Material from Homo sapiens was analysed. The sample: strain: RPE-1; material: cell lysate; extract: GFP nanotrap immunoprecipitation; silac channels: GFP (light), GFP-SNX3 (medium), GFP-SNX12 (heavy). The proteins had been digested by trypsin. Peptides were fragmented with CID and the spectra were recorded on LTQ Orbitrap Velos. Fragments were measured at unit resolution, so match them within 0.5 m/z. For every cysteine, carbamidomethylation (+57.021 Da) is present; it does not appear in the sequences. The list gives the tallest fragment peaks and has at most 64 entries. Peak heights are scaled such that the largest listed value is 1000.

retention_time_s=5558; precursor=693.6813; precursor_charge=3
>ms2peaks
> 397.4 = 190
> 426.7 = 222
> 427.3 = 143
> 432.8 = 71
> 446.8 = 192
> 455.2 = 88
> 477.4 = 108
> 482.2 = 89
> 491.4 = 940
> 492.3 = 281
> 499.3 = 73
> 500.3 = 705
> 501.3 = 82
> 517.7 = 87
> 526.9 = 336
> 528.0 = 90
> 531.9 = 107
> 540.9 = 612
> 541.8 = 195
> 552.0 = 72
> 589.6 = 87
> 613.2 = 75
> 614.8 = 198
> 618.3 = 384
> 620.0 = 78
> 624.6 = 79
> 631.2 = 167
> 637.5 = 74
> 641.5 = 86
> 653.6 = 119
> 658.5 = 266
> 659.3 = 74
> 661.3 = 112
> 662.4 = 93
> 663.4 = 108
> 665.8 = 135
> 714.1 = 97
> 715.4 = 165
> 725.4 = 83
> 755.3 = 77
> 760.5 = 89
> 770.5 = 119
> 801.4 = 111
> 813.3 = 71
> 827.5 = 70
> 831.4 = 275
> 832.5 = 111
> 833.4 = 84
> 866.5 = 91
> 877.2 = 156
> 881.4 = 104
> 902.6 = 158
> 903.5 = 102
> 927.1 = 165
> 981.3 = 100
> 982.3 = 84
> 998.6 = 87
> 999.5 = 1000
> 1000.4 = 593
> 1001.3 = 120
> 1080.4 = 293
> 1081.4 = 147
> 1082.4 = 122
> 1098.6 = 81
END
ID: STHEFLHEVPAASEEIFK[+8.0142]
Confidence: 0.99
Other contenders: nothing close
PTMs: a heavy SILAC label on K18 | Precursor error: +1.0 ppm | Intensity explained: 51% | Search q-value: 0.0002 | Protein: Vacuolar protein sorting-associated protein 16 homolog (VPS16, Q9H269) | Position in protein: 322-339 | Species: Homo sapiens | Neutral mass: 2078.022 Da
Fragment assignments: 426.7 = b(7)++, 455.2 = b(4), 491.4 = b(8)++, 500.3 = y(9)++, 531.9 = b(9)-H2O++, 540.9 = b(9)++, 589.6 = b(10)++, 715.4 = b(6), 760.5 = y(6), 831.4 = y(7), 832.5 = y(7) isotope, 902.6 = y(8), 903.5 = y(8) isotope, 981.3 = b(8), 999.5 = y(9), 1000.4 = y(9) isotope, 1080.4 = b(9), 1081.4 = b(9) isotope, 1098.6 = y(10)